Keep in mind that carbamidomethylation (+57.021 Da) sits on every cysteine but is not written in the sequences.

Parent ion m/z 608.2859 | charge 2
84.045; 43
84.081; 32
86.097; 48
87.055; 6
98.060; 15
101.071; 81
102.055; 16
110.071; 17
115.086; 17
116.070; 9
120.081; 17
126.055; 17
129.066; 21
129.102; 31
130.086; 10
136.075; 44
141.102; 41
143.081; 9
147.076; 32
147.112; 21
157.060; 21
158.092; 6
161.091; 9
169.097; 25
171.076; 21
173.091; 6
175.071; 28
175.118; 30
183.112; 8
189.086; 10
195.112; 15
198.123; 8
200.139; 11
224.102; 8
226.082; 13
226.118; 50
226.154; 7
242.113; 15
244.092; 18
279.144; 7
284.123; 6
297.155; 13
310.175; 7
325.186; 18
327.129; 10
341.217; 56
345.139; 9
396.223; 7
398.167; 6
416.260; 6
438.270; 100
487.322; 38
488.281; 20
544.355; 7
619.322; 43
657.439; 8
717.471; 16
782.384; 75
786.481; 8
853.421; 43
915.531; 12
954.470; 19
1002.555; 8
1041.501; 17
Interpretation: SSSTAYMELAR
Confidence: very strong, 99%
Elemental formula: C50H82N14O19S; Error: -2.4 ppm; Cleavages seen: 7 of 10; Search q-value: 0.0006; Neutral mass: 1214.557 Da; Stretches of unproven order: E8-A10
Annotated peaks:
84.045; 43 E-H2O immonium
84.081; 32 unassigned
86.097; 48 L/I immonium
87.055; 6 unassigned
98.060; 15 unassigned
101.071; 81 unassigned
102.055; 16 E immonium
110.071; 17 unassigned
115.086; 17 unassigned
116.070; 9 unassigned
120.081; 17 unassigned
126.055; 17 unassigned
129.066; 21 unassigned
129.102; 31 unassigned
130.086; 10 unassigned
136.075; 44 Y immonium
141.102; 41 unassigned
143.081; 9 unassigned
147.076; 32 a2
147.112; 21 unassigned
157.060; 21 b2-H2O
158.092; 6 y1-NH3
161.091; 9 unassigned
169.097; 25 unassigned
171.076; 21 unassigned
173.091; 6 unassigned
175.071; 28 b2
175.118; 30 y1
183.112; 8 unassigned
189.086; 10 unassigned
195.112; 15 unassigned
198.123; 8 unassigned
200.139; 11 unassigned
224.102; 8 unassigned
226.082; 13 unassigned
226.118; 50 unassigned
226.154; 7 unassigned
242.113; 15 unassigned
244.092; 18 b3-H2O
279.144; 7 unassigned
284.123; 6 unassigned
297.155; 13 unassigned
310.175; 7 unassigned
325.186; 18 unassigned
327.129; 10 unassigned
341.217; 56 unassigned
345.139; 9 b4-H2O
396.223; 7 unassigned
398.167; 6 unassigned
416.260; 6 unassigned
438.270; 100 unassigned
487.322; 38 unassigned
488.281; 20 y4
544.355; 7 unassigned
619.322; 43 y5
657.439; 8 unassigned
717.471; 16 unassigned
782.384; 75 y6
786.481; 8 unassigned
853.421; 43 y7
915.531; 12 unassigned
954.470; 19 y8
1002.555; 8 unassigned
1041.501; 17 y9

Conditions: The digesting enzyme was trypsin. Recorded on Q Exactive.